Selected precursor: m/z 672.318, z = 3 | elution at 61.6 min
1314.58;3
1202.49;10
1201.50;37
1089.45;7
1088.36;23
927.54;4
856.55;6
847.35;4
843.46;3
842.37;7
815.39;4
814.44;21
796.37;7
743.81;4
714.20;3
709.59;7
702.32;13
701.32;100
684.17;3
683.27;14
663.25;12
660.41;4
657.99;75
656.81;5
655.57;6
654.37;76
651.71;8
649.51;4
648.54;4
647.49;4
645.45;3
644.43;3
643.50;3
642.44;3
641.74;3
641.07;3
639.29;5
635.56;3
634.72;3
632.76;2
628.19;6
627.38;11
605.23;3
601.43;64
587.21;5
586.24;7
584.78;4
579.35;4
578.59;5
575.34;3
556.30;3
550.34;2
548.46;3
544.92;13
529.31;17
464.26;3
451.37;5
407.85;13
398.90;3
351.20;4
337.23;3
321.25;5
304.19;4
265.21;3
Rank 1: IPSEEASQMDLLDGPGAER - very high
Mods: none
Calculated mass: 2013.9313 Da
Explained intensity: 71%
Taxon: Homo sapiens
Precursor neutral mass: 2013.932 Da
Stretches of unproven order: I1-E5, M9-D10, P15-A17, E18-R19
What each peak is:
y5++ 265.21
y2 304.19
y7++ 351.20
y8++ 407.85
y9++ 464.26
y5 529.31
b10++ 544.92
b5 556.30
y6 586.24
b11++ 601.43
b6 627.38
y12++ 651.71
b12++ 657.99
y7-H2O 683.27
y7-H2O M+1 684.17
y7 701.32
y7 M+1 702.32
b14++ 743.81
y8-H2O 796.37
y8 814.44
y8 M+1 815.39
b8 842.37
b8 M+1 843.46
b17-H2O++ 847.35
b17++ 856.55
y9 927.54
b10 1088.36
b10 M+1 1089.45
b11 1201.50
b11 M+1 1202.49
b12 1314.58

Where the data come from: Organism(s): Homo sapiens. Sample conditions: strain: neuroblastoma cell line expressing inducible ALK-BirA*; material: cells; extract: streptavidin pull-down of biotinylated proteins. The protease used was trypsin. Mass spectrometer Orbitrap Fusion Lumos, fragmentation CID. The fragment scans are low resolution (about ±0.5 m/z).